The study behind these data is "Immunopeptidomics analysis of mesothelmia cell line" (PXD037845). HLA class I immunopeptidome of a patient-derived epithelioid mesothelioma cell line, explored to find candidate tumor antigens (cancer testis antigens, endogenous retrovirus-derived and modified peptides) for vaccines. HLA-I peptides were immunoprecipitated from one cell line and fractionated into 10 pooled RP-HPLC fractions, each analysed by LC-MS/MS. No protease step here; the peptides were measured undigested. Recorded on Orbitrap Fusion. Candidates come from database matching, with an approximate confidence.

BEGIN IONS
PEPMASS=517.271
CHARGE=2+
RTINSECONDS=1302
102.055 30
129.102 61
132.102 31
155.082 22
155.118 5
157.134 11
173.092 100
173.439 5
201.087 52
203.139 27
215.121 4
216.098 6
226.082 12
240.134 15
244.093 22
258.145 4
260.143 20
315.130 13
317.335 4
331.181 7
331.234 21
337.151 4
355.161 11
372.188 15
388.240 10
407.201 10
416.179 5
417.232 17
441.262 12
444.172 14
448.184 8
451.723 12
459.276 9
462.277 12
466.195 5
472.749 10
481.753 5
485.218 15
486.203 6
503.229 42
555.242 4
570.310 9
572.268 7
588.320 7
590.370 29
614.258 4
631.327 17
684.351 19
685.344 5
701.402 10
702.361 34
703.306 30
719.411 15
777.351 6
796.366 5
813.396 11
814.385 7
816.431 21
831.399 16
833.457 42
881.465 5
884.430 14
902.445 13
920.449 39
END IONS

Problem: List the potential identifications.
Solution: AENEKMKAI
Posterior probability: 0.99

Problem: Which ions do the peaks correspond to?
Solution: {"173.092": "a2", "201.087": "b2", "503.229": "int. NEKM", "833.457": "y7", "132.102": "y1", "703.306": "b6", "102.055": "imm E", "590.370": "y5", "203.139": "y2", "244.093": "int. EN", "331.234": "y3", "816.431": "y7-NH3", "260.143": "int. KM", "417.232": "y7++", "831.399": "b7", "240.134": "int. EK-H2O", "719.411": "y6", "372.188": "int. NEK", "884.430": "b8-H2O", "444.172": "b4", "902.445": "b8", "315.130": "b3", "451.723": "b8++", "462.277": "y4", "226.082": "int. EN-H2O", "813.396": "b7-H2O", "388.240": "int. KMK", "407.201": "b7-H2O++", "701.402": "y6-H2O", "472.749": "y8-H2O++", "459.276": "int. KMKA", "331.181": "int. MKA", "572.268": "b5", "216.098": "int. EN-CO", "481.753": "y8++", "416.179": "a4", "555.242": "b5-NH3", "258.145": "int. EK"}

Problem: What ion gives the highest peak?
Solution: The peak at m/z 173.092 is the ion a2, which here means the first 2 residues (AE), charge 1+, minus CO.

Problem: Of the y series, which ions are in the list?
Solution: y1, y2, y3, y4, y5, y6, y7 and y8.

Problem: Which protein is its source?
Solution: Intraflagellar transport protein 20 homolog (IFT20, Q8IY31), residues 65 to 73.

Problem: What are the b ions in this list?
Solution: b2, b3, b4, b5, b6, b7 and b8.